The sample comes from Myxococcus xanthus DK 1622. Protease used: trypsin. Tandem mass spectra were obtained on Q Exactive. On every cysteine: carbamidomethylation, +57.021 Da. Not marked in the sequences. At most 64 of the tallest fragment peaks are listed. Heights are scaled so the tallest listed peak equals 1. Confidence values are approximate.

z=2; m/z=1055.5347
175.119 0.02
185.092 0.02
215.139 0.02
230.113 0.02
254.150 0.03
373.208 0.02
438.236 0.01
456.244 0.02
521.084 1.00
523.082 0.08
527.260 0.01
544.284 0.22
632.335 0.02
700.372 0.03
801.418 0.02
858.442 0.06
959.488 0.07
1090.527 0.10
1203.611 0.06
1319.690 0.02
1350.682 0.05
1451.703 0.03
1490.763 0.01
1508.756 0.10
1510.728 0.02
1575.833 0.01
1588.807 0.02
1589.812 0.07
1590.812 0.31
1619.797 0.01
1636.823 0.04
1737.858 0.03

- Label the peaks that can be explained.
  175.119 = y1+ +R | 544.284 = y5+ | 700.372 = y7+ +GV | 801.418 = y8+ +T | 858.442 = y9+ +G | 959.488 = y10+ +T | 1090.527 = y11+ +M | 1203.611 = y12+ +L | 1350.682 = y13+ +F | 1508.756 = y15+ +GT | 1636.823 = y16+ +Q | 1737.858 = y17+ +T | 373.208 = b4+ | 527.260 = y5-NH3+ | 1619.797 = y16-NH3+ | 254.150 = b3-H2O+ | 456.244 = b5-H2O+

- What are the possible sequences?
  GTITTQGTFLMTGTGVPSANR
Match probability: 99%

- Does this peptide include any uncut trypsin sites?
  It has none.